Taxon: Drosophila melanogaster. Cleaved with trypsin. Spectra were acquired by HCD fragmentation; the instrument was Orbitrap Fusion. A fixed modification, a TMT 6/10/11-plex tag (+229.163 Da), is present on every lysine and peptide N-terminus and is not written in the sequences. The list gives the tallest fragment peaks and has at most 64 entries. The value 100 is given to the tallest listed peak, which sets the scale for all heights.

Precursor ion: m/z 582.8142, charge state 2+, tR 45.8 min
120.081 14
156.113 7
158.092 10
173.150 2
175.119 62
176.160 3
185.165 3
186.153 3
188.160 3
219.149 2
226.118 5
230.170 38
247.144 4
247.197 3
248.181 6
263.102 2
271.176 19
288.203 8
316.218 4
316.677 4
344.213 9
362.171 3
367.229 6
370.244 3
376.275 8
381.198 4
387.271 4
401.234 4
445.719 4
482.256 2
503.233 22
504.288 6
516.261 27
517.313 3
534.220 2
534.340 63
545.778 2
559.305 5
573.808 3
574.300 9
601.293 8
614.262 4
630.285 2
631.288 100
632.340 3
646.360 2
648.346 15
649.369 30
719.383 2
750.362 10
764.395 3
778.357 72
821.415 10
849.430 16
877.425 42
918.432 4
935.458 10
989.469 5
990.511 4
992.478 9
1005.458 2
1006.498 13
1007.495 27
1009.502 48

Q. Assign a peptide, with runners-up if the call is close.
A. NGDDFVIR
Confidence in the match: very strong, 99%

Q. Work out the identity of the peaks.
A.
631.288 b4
778.357 b5
534.340 y4
175.119 y1
877.425 b6
230.170 whole tag
649.369 y5
516.261 b3
271.176 y2-17
849.430 a6
120.081 immonium F
821.415 y7
750.362 a5
158.092 y1-17
344.213 b1
574.300 p-17^2
288.203 y2
316.218 a1
990.511 b7
387.271 y3
614.262 b4-17
401.234 b2
316.677 y5-17^2
247.144 int(FV)
632.340 y5-17
573.808 p-18^2
370.244 y3-17
362.171 int(DFV)
517.313 y4-17
764.395 y6
263.102 int(DF)
219.149 int(FV-28)

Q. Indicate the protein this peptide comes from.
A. CAP, isoform AC (CAP, A0A6M3QH40), residues 2000 to 2007.